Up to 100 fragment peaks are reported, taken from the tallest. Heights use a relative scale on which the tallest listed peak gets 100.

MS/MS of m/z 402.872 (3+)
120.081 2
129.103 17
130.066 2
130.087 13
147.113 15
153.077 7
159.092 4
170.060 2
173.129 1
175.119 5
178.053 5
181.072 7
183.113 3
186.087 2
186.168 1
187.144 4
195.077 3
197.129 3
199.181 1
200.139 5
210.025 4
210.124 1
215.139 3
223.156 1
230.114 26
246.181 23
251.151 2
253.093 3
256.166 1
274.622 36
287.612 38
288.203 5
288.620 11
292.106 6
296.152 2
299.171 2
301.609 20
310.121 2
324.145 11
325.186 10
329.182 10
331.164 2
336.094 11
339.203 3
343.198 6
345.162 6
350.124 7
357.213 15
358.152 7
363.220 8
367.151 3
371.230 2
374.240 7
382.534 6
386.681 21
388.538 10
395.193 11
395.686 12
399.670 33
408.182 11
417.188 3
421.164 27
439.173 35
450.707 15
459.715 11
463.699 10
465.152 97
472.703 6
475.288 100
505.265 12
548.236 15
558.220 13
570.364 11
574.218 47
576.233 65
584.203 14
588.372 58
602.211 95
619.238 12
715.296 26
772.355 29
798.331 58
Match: (+43.01)-HWDHLTQVK - 55%
Precursor neutral mass: 1205.594 Da
Assigned peaks: y1-H2O at 129.103 | y1-NH3 at 130.087 | y1 at 147.113 | a1 at 153.077 | Imm-W at 159.092 | b1 at 181.072 | y2 at 246.181 | b4++ at 310.121 | internal-LTQ-H2O at 325.186 | internal-TQV at 329.182 | internal-LTQ at 343.198 | y3-NH3 at 357.213 | y6++ at 363.220 | b2 at 367.151 | y3 at 374.240 | b6-H2O++ at 408.182 | b6++ at 417.188 | internal-WDH at 439.173 | b7-NH3++ at 472.703 | y4 at 475.288 | y8-NH3++ at 505.265 | y5-H2O at 570.364 | y5 at 588.372 | b4 at 619.238

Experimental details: Sample from Homo sapiens. Conditions of this sample: clinical group: ovarian cancer metastasis; extract: ECM enrichment, urea solubilization, trypsin digest. Digestion protease: trypsin. Mass spectrometer: Q Exactive.